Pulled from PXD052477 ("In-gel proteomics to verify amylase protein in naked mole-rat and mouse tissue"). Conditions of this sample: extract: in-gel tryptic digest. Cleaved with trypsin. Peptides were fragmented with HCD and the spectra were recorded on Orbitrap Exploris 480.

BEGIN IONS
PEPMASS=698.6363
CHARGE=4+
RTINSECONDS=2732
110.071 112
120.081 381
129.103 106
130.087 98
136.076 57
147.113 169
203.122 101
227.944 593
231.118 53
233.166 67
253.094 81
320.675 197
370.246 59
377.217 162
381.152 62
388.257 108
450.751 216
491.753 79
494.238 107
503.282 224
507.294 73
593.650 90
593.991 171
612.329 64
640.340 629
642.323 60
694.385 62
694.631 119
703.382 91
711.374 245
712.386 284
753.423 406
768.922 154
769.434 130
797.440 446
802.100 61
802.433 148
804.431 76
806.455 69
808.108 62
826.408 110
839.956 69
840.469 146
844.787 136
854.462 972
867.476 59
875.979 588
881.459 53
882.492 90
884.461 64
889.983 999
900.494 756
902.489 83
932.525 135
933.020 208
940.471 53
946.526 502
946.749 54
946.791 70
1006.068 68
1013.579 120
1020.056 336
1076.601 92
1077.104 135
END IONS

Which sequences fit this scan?
1. TLQRPDDRLQLSIGNALFIHDQLK (confident)

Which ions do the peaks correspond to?
889.983 [b16++] | 854.462 [b15++] | 900.494 [y7] | 640.340 [y5] | 946.526 [b17++] | 797.440 [b14++] | 753.423 [y6] | 120.081 [Imm-F] | 1020.056 [b18++] | 712.386 [b12++] | 711.374 [b6] | 503.282 [y4] | 450.751 [y7++] | 320.675 [y5++] | 147.113 [y1] | 377.217 [y6++] | 768.922 [b13++] | 802.433 [b21+++ 13C] | 840.469 [y15-NH3++] | 844.787 [b22+++] | 1077.104 [b19++ 13C] | 1013.579 [y8] | 110.071 [Imm-H] | 826.408 [b7] | 388.257 [y3] | 494.238 [int. IHDQ] | 129.103 [y1-H2O] | 130.087 [y1-NH3] | 1076.601 [b19++] | 703.382 [b12-H2O++] | 593.650 [b16+++] | 253.094 [int. HD] | 491.753 [b8++] | 507.294 [y8++] | 612.329 [b10++] | 381.152 [int. HDQ] | 694.385 [y18+++] | 802.100 [b21+++] | 370.246 [y3-H2O] | 881.459 [b16-NH3++]

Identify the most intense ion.
You are looking at b16++ at m/z 889.983, which corresponds to the first 16 residues (TLQRPDDRLQLSIGNA), charge 2+.

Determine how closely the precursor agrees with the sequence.
Expected m/z 698.6358; deviation +0.7 ppm.